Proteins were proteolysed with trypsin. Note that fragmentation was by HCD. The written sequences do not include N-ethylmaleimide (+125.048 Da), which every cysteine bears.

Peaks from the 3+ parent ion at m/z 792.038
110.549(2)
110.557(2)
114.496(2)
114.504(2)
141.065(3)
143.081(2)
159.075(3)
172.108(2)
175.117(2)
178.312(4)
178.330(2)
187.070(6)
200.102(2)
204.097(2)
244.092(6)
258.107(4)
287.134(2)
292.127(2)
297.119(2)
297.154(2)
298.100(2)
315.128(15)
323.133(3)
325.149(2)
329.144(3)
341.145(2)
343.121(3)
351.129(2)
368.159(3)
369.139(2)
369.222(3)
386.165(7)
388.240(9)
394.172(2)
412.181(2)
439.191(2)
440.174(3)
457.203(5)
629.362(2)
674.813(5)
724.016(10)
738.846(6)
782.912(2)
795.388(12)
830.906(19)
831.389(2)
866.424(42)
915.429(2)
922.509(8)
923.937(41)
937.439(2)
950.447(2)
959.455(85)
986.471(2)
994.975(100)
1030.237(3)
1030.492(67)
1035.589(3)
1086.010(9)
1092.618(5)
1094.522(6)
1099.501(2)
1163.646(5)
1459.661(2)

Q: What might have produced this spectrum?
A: {"ADQAAADAAIQTMNEQELDGRR": "confident"}

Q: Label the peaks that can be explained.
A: 175.117 -> y1, 388.240 -> y3, 674.813 -> y11++, 738.846 -> y12++, 795.388 -> y13++, 830.906 -> y14++, 866.424 -> y15++, 923.937 -> y16++, 959.455 -> y17++, 994.975 -> y18++, 1030.492 -> y19++, 1094.522 -> y20++, 187.070 -> b2, 315.128 -> b3, 386.165 -> b4, 457.203 -> b5, 1099.501 -> y9-NH3, 1459.661 -> y12-NH3, 915.429 -> y16-NH3++, 950.447 -> y17-H2O++, 1086.010 -> y20-NH3++, 297.119 -> b3-H2O, 298.100 -> b3-NH3, 368.159 -> b4-H2O, 369.139 -> b4-NH3, 439.191 -> b5-H2O, 440.174 -> b5-NH3, 159.075 -> a2, 287.134 -> a3, 143.081 -> internal AA, 172.108 -> internal QA-CO, 200.102 -> internal QA, 244.092 -> internal DQ, 258.107 -> internal EQ, 329.144 -> internal AAAD

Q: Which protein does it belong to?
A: RHTO0S09e06018g3_1 (RHTO0S_09e06018g, A0A061B511, Rhodotorula toruloides), residues 52 to 73; the same sequence is also encoded elsewhere (other genes: 1).